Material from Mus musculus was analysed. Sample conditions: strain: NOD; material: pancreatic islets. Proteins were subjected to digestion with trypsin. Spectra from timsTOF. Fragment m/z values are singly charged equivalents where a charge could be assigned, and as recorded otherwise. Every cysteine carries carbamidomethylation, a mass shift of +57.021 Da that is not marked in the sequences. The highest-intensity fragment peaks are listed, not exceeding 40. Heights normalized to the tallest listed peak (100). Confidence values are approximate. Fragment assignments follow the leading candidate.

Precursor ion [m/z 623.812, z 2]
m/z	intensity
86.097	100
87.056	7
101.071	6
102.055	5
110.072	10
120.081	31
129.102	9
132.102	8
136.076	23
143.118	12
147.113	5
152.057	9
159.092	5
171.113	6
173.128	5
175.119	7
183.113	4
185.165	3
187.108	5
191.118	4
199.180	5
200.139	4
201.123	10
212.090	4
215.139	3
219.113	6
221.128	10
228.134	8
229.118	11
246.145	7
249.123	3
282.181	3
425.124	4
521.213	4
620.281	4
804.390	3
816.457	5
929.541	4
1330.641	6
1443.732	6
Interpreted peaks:
86.097,immonium L/I
87.056,immonium N
102.055,immonium E
132.102,y1
143.118,a2
171.113,b2
173.128,internal SI-28
183.113,internal SI-18
200.139,a3
201.123,internal SI
228.134,b3
229.118,y2-17
246.145,y2
Match: GLGTDEDSILNL (prob. 55%); or something unlisted (prob. 45%)
Measured neutral mass: 1245.609 Da